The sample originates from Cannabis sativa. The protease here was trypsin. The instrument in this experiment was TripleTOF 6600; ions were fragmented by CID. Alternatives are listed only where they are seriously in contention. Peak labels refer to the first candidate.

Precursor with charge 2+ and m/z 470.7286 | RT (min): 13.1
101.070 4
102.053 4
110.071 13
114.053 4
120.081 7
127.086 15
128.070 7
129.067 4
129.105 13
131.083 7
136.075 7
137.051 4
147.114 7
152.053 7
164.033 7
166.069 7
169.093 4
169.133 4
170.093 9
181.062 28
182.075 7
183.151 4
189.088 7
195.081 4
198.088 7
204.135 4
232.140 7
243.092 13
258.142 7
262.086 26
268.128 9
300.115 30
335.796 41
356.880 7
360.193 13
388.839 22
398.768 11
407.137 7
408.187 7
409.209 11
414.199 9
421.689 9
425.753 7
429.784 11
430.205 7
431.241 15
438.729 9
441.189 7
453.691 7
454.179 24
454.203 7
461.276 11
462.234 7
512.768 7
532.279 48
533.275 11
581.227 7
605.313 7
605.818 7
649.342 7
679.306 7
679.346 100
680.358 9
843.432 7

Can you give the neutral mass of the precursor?
By the relation M = (m/z − 1.00728) × 2, M is 939.443 Da.

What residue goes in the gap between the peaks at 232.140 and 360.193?
Delta = 128.053; match: glutamine (Q) (residue mass 128.059).

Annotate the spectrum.
232.140 [y2], 360.193 [y3], 431.241 [y4], 532.279 [y5], 679.346 [y6], 262.086 [b2], 198.088 [b2-CH4SO], 101.070 [imm(Q)], 120.081 [imm(F)]

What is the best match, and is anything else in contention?
NM[Oxidation]FTAQGR
Confidence in the match: 90%

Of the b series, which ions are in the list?
b2.